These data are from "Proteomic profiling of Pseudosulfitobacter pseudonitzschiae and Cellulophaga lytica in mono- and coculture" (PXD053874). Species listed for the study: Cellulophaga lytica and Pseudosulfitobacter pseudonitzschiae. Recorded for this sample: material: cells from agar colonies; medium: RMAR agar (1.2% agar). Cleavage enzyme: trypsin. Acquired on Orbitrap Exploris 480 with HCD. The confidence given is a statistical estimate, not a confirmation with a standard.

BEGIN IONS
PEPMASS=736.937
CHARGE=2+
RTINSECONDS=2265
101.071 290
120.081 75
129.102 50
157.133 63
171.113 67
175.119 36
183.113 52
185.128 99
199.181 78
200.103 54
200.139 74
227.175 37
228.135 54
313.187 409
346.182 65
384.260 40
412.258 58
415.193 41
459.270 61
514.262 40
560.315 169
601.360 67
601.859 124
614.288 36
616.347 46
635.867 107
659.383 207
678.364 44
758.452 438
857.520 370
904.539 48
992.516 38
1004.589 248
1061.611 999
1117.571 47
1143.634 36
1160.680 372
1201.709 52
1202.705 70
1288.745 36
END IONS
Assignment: LAQVGFVVVTLGNR - firm
PTMs: none
Calculated mass: 1471.8511 Da
Explained intensity: 84%
Backbone bonds with an ion: 11 of 13
Source protein: Peptidase S9B dipeptidylpeptidase IV domain protein (Celly_3205, F0REK7)
Location: 623-636
Neutral mass: 1471.859 Da
Residues whose order the peaks leave open: L1-A2, G12-N13
Interpreted peaks:
175.119 → y1
346.182 → y3
459.270 → y4
560.315 → y5
659.383 → y6
758.452 → y7
857.520 → y8
1004.589 → y9
1061.611 → y10
1160.680 → y11
1288.745 → y12
185.128 → b2
313.187 → b3
412.258 → b4
616.347 → b6
635.867 → y12-H2O²⁺
157.133 → a2
384.260 → a4
171.113 → int. LG
200.103 → int. AQ
200.139 → int. QV-CO
228.135 → int. QV
101.071 → immonium Q
120.081 → immonium F